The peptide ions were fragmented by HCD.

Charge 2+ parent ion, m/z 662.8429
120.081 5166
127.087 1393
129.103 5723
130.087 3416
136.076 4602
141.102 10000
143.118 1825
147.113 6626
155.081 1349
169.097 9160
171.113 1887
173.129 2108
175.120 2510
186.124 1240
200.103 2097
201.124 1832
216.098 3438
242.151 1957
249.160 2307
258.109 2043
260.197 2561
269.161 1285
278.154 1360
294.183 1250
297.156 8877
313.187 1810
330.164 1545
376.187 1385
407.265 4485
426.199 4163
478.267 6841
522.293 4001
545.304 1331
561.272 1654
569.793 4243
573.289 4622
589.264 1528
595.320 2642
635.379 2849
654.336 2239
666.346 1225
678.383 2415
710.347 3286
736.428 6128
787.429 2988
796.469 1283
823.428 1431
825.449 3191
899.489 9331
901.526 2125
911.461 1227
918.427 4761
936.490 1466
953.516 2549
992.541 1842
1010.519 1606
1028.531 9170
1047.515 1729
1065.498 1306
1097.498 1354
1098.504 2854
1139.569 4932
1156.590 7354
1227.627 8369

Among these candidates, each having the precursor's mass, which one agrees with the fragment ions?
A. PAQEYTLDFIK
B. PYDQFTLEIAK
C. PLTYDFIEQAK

Answer: A
Compare the matched b and y ions: 16 for A, 2 for B and 2 for C.

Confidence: 0.99
Marked peaks: {"120.081": "Imm-F", "129.103": "y1-H2O", "130.087": "y1-NH3", "136.076": "Imm-Y", "141.102": "a2", "147.113": "y1", "169.097": "b2", "200.103": "internal AQ", "258.109": "internal QE", "260.197": "y2", "269.161": "a3", "297.156": "b3", "330.164": "internal TLD", "376.187": "internal LDF", "407.265": "y3", "426.199": "b4", "522.293": "y4", "561.272": "a5", "569.793": "y9-H2O++", "589.264": "b5", "635.379": "y5", "654.336": "p-NH3++", "736.428": "y6", "899.489": "y7", "918.427": "b8", "1010.519": "y8-H2O", "1028.531": "y8", "1065.498": "b9", "1139.569": "y9-NH3", "1156.590": "y9", "1227.627": "y10"}